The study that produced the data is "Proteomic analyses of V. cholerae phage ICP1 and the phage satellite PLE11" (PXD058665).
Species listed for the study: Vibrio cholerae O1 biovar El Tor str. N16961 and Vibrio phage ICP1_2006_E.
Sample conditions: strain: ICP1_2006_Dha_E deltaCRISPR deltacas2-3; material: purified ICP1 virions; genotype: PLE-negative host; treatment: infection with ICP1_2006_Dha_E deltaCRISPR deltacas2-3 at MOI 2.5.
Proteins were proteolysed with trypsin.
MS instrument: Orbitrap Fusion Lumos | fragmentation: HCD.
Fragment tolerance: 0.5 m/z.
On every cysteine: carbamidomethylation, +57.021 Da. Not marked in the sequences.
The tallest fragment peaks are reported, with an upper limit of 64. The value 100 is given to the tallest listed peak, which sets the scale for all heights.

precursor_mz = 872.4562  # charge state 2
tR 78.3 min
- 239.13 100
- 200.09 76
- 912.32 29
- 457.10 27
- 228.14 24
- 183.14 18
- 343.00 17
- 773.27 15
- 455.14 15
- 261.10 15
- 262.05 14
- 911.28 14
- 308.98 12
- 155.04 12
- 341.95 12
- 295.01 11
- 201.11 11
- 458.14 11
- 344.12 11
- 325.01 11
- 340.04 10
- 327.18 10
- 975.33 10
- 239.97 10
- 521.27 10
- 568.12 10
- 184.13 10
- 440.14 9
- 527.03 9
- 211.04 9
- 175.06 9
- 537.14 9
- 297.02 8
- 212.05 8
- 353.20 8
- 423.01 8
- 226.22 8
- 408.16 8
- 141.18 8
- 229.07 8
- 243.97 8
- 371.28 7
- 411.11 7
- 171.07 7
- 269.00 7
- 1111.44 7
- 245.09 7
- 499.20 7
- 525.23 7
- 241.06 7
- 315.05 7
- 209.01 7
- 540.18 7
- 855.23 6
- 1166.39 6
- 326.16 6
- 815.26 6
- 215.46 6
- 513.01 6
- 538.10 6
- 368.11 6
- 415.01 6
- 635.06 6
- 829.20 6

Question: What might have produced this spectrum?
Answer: NINDIAKPIEDLM[Oxidation]NK
Estimated confidence: confident, 99%

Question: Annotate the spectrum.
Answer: a2 (200.09), b2-NH3 (211.04), b2 (228.14), y2-NH3 (243.97), y2 (261.10), b3-NH3 (325.01), b3 (341.95), y3 (408.16), b4-NH3 (440.14), b4 (457.10), b4 13C (458.14), y4 (521.27), y14^2 (815.26), y8 (975.33)

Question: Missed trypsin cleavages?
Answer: None were missed.

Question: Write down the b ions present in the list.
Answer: b2, b3 and b4.

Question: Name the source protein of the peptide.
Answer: Uncharacterized protein ORF79 (ORF79, F1D1A1, Vibrio phage), residues 222 to 236.

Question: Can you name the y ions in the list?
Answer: y2, y3, y4, y8 and y14.